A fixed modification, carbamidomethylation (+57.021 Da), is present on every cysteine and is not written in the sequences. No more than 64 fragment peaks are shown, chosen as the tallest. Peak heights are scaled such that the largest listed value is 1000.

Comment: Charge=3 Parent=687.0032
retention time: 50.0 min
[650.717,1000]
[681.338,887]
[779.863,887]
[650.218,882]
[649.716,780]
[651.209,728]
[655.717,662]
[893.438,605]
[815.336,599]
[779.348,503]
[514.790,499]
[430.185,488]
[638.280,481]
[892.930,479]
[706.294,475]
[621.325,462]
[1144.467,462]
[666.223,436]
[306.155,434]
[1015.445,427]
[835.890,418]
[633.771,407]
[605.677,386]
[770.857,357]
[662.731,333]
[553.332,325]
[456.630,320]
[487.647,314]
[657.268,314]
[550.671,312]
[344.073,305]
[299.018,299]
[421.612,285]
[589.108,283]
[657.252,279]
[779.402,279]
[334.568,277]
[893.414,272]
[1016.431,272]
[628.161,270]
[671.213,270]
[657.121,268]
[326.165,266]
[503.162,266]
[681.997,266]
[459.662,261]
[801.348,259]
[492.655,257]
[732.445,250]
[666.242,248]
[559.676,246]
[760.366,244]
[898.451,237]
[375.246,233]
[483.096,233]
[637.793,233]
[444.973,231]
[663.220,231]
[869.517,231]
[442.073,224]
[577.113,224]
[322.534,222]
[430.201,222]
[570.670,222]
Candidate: QFIILGDKEVDYDSNFR
Probability: 0.90
Not ruled out: n/a
Modifications: none
Formula: C93H139N23O30
Calculated monoisotopic mass: 2058.0058 Da
Precursor error: -8.8 ppm
Explained intensity: 18%
Measured neutral mass: 2057.988 Da
Residues whose order the peaks leave open: Q1-I3, L5-K8, V10-D11, D13-R17
Interpreted peaks:
638.280: y5
801.348: y6 +Y
1015.445: y8 +VD
1144.467: y9 +E
779.348: y13++
835.890: y14++ +I
770.857: y13-NH3++
621.325: b11-NH3++
760.366: b13-NH3++
681.338: p-NH3+++

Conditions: Conditions of this sample: organism: Macaca fascicularis; material: sperm. Digestion: trypsin. Tandem mass spectra were obtained on timsTOF Pro.